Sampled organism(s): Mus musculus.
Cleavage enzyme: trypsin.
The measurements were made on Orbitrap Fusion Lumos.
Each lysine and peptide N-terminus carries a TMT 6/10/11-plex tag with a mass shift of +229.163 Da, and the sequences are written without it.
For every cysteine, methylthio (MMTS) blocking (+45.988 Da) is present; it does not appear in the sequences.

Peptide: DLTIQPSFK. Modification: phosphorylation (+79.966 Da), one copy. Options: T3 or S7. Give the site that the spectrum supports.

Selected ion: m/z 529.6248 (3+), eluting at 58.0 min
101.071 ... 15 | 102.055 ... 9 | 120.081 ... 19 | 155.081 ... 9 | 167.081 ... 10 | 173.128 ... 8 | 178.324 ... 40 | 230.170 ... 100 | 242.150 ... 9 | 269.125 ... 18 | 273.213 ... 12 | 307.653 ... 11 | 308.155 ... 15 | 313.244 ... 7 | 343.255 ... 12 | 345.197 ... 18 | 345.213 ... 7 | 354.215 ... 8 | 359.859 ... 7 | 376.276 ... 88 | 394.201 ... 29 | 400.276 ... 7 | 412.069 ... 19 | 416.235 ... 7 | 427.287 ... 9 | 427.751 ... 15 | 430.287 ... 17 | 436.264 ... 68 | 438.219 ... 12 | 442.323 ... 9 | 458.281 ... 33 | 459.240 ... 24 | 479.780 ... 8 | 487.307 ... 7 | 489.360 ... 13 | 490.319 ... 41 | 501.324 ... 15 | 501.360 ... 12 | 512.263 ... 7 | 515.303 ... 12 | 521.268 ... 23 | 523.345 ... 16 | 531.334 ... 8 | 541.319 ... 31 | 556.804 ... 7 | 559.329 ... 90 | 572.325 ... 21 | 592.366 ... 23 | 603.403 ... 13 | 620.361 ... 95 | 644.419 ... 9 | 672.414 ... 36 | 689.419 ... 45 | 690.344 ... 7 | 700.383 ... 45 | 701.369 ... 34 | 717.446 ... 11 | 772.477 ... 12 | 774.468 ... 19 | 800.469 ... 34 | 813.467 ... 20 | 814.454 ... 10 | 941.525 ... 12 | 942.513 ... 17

The modification is on S7: DLTIQPS[Phospho]FK. Looking at b(3) at 559.329, b(4) at 672.414 and b(5) at 800.469, the match is with S7, not with T3.

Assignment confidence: 0.99
Ion assignments: 376.276 is y(1), 523.345 is y(2), 690.344 is y(3), 394.201 is y(4) 2+, 345.197 is b(1), 458.281 is b(2), 559.329 is b(3), 672.414 is b(4), 800.469 is b(5), 592.366 is y(3)-H3PO4, 689.419 is y(4)-H3PO4, 345.213 is y(4)-H3PO4 2+, 541.319 is b(3)-H2O, 430.287 is a(2), 531.334 is a(3), 644.419 is a(4), 772.477 is a(5), 101.071 is Imm-Q, 120.081 is Imm-F, 230.170 is whole tag